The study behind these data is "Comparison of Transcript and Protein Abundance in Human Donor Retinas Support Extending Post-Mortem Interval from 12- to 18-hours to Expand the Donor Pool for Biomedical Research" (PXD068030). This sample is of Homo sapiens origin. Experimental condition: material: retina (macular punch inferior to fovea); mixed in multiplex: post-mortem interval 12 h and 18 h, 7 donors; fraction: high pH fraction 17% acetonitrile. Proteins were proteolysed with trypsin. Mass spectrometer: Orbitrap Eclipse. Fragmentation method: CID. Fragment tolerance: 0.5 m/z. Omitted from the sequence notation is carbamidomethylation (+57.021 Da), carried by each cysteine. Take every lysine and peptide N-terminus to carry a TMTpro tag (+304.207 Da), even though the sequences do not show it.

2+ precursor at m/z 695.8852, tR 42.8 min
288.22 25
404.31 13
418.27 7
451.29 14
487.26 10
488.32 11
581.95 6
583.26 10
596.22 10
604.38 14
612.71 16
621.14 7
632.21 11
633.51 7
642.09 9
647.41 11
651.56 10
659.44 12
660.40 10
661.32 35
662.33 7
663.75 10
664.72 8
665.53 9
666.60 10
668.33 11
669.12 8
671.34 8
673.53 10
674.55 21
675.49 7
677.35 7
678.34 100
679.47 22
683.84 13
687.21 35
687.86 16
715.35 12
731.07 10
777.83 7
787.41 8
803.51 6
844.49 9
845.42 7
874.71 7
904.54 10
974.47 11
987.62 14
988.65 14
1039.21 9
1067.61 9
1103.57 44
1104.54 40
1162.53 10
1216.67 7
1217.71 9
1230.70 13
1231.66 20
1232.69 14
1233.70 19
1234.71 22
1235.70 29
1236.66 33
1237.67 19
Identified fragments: 288.22 [y(2)] | 404.31 [b(1)] | 604.38 [b(3)] | 659.44 [y(6)] | 687.21 [precursor-H2O++] | 715.35 [b(4)-NH3] | 787.41 [y(7)] | 803.51 [b(5)] | 987.62 [y(9)] | 1103.57 [b(8)] | 1216.67 [b(9)]
Candidate: VAEQAANDLR, almost certain, 99%
Share of listed intensity explained: 20%; Bond coverage: 6 of 9; From protein: Myosin-14 (MYH14, Q7Z406); Precursor neutral mass: 1389.756 Da; Order not shown by the fragments: A2-E3, A6-D8